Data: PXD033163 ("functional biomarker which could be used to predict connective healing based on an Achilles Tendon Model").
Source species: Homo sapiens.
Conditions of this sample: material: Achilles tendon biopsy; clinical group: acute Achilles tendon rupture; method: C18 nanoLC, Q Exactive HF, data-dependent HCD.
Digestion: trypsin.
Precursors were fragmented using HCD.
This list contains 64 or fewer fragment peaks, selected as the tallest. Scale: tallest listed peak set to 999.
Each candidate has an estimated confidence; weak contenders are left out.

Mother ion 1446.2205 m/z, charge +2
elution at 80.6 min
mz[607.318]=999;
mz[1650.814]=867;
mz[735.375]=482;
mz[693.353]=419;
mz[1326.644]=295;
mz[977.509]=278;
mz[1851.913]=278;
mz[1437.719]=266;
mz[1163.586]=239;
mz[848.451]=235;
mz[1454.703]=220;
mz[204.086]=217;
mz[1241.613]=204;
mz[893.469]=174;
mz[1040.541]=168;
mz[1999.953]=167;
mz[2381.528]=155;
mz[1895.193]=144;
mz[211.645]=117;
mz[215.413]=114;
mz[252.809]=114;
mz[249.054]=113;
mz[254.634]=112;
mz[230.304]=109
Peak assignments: 607.318 -> y5, 693.353 -> b7, 735.375 -> y6, 848.451 -> y7, 893.469 -> b9, 977.509 -> y8, 1040.541 -> b10, 1163.586 -> y9, 1241.613 -> b12, 1326.644 -> y10, 1437.719 -> b14, 1454.703 -> y11, 1650.814 -> y13, 1851.913 -> y15
Best candidate: KASYSGVSLFSNPVQYWEIQPSTFR (very likely, 90%)
Formula: C134H195N33O39
Calculated mass: 2890.4290 Da
Matched intensity: 79%
Bond coverage: 11 of 24
Source protein: Decorin (DCN, P07585)
Species: Homo sapiens
Observed mass: 2890.426 Da
Stretches of unproven order: K1-V7, S8-L9, S11-N12, P13-V14, P21-R25